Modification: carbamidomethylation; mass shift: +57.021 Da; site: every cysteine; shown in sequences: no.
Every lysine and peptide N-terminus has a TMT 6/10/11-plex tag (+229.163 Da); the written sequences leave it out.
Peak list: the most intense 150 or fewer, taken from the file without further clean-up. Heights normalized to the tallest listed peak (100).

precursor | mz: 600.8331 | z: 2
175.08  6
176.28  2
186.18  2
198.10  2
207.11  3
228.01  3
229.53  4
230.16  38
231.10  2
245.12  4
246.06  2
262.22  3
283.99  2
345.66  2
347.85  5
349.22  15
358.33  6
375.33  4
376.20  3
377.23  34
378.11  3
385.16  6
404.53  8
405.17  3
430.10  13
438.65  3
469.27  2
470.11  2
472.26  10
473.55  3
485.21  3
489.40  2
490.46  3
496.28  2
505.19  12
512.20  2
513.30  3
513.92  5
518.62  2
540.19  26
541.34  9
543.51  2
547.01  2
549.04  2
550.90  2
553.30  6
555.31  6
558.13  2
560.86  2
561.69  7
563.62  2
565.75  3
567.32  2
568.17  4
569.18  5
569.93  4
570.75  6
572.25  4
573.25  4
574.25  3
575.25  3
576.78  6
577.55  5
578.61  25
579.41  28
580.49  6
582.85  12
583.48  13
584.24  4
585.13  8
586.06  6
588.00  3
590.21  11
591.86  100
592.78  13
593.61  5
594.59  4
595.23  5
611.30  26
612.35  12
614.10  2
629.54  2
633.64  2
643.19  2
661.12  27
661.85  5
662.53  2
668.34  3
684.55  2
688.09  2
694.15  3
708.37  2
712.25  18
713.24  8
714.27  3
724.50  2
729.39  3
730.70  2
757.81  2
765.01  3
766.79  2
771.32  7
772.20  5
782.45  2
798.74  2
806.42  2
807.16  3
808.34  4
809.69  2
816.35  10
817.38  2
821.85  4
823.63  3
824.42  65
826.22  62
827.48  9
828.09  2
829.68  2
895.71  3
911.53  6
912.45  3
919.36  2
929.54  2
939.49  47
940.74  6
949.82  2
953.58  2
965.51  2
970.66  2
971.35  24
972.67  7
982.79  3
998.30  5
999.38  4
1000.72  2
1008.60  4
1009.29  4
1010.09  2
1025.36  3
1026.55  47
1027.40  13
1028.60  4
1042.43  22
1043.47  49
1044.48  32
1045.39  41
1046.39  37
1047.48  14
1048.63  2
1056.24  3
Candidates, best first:
1. FYATNLSR (0.99)
PTMs: only the fixed ones
Calculated monoisotopic mass: 1199.6502 Da
Intensity explained: 35%
Bonds covered: 6 of 7
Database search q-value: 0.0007
Annotated peaks: 175.08 [y1], 349.22 [a1], 377.23 [b1], 378.11 [b1 13C], 472.26 [y4-NH3], 540.19 [b2], 541.34 [b2 13C], 572.25 [y5-H2O], 573.25 [y5-NH3], 590.21 [y5], 591.86 [precursor-H2O 2+], 611.30 [b3], 612.35 [b3 13C], 712.25 [b4], 713.24 [b4 13C], 808.34 [b5-H2O], 824.42 [y7], 939.49 [b6], 1026.55 [b7], 1027.40 [b7 13C]

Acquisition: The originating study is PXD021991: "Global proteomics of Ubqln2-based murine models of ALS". Species listed for the study: Homo sapiens and Mus musculus. Proteins were proteolysed with trypsin. Fragmentation used: CID. MS2 resolution: low (0.5 m/z tolerance).